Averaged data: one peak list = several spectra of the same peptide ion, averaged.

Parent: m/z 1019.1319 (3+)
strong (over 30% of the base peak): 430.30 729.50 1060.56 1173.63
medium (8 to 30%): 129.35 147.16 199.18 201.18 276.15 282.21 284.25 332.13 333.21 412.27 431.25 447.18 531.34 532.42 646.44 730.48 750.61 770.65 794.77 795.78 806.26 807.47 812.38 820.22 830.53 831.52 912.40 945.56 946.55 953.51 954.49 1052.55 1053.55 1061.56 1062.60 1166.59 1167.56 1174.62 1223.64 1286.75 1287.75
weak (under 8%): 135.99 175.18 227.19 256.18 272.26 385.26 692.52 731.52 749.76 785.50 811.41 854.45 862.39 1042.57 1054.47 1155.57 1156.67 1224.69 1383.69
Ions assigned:
- y(1), 147.16
- y(2), 276.15
- y(3), 333.21
- y(4)-H2O, 412.27
- y(4), 430.30
- y(4) isotope, 431.25
- y(5) or b(4), 531.34
- b(5), 646.44
- b(11)(2+), 692.52
- y(7), 729.50
- y(7) isotope, 730.48
- b(12)(2+), 749.76
- y(15)-H2O(2+), 770.65
- b(13)(2+), 785.50
- b(6), 806.26
- y(8), 830.53
- y(8) isotope, 831.52
- y(9), 945.56
- y(9) isotope, 946.55
- b(7), 953.51
- b(7) isotope, 954.49
- y(10)-H2O, 1042.57
- b(8), 1052.55
- b(8) isotope, 1053.55
- y(10), 1060.56
- y(10) isotope, 1061.56
- b(9), 1166.59
- b(9) isotope, 1167.56
- y(11), 1173.63
- y(11) isotope, 1174.62
- b(10), 1223.64
- b(10) isotope, 1224.69
- y(12), 1286.75
- y(12) isotope, 1287.75
- b(11), 1383.69
Best candidate: VFFHDC[+57.0215]FVNGC[+57.0215]DASLLLDDTPTTPGEK
Est. probability: 99%
Formula: C134H199N33O45S2 | Bonds covered: 19 of 26 | Stretches of unproven order: V1-D5, S14-L15, P21-T23

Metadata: Species sampled: Zea mays. The peptide ions were fragmented by HCD. Fragment tolerance: 0.5 m/z.